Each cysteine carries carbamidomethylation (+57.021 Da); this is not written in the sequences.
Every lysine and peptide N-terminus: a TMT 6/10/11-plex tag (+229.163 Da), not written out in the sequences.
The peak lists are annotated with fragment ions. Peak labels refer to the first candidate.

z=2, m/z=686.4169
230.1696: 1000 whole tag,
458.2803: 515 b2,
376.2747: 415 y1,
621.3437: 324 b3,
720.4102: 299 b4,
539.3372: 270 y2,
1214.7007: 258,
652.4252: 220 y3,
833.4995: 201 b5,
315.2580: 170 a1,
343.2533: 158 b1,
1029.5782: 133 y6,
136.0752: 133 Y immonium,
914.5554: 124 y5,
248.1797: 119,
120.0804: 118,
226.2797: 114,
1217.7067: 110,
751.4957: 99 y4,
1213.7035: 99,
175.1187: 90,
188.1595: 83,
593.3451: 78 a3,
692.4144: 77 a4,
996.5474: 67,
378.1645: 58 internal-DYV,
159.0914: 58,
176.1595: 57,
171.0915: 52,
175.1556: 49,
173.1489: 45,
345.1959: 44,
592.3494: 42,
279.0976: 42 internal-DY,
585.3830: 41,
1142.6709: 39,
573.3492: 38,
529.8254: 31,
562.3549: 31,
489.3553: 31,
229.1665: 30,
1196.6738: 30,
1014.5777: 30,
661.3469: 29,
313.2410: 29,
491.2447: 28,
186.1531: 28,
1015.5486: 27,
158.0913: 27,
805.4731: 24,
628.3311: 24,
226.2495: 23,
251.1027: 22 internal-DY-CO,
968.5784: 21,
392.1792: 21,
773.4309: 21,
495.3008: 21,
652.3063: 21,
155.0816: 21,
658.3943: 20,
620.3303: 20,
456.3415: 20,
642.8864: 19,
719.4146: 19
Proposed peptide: IDYVLYK [near certain]
PTMs: only the fixed ones
Chemical formula: C61[13C]8H108N10[15N]2O16
Explained intensity: 67%
Cleavages seen: 6 of 6
Species: Homo sapiens
Stretches of unproven order: none

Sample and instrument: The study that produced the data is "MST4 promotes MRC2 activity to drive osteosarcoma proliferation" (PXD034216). Sample organism: Homo sapiens. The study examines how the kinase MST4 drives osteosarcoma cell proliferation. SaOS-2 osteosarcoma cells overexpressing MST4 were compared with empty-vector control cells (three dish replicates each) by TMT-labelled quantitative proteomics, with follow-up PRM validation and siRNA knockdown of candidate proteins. The sample: strain: SaOS-2; material: osteosarcoma cells; tmt mix: MST4 overexpression and empty vector control, three replicates each. Protein digestion was performed with trypsin. Measured on Orbitrap Fusion (HCD).